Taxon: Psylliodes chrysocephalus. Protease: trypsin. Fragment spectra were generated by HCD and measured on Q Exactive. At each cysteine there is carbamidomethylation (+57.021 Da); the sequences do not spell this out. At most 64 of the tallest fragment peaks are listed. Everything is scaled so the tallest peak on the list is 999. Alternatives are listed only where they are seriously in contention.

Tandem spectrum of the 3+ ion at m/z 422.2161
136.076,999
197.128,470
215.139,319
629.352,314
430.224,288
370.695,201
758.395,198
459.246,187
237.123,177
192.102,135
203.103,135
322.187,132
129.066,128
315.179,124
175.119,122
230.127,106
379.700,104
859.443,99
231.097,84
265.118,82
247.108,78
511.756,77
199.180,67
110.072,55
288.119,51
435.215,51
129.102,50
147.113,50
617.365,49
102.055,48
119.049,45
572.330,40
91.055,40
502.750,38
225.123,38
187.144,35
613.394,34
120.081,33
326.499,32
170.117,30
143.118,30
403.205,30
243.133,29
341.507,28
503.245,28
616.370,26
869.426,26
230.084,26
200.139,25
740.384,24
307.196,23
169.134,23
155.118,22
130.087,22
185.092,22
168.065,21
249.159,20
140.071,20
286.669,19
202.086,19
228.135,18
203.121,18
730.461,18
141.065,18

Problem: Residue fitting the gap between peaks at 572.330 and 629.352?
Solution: The difference is 57.022, which corresponds to glycine (G), residue mass 57.021.

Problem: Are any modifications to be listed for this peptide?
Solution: None.

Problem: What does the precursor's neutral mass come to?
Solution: Multiplying (m/z − 1.00728) by 3 gives a neutral mass of 1263.626 Da.

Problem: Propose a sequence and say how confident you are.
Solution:
1) EIYTEGLHFR (prob. 99%)

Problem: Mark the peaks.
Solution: 175.119: y(1), 322.187: y(2), 459.246: y(3), 230.127: y(3)(2+), 572.330: y(4), 286.669: y(4)(2+), 629.352: y(5), 315.179: y(5)(2+), 758.395: y(6), 379.700: y(6)(2+), 859.443: y(7), 430.224: y(7)(2+), 511.756: y(8)(2+), 341.507: y(8)(3+), 243.133: b(2), 740.384: y(6)-18, 370.695: y(6)-18(2+), 502.750: y(8)-18(2+), 503.245: y(8)-17(2+), 225.123: b(2)-18, 102.055: a(1), 215.139: a(2), 203.103: internal-TE-28, 231.097: internal-TE, 237.123: internal-YT-28, 247.108: internal-YT-18, 265.118: internal-YT, 288.119: internal-TEG, 110.072: imm(H), 120.081: imm(F), 136.076: imm(Y)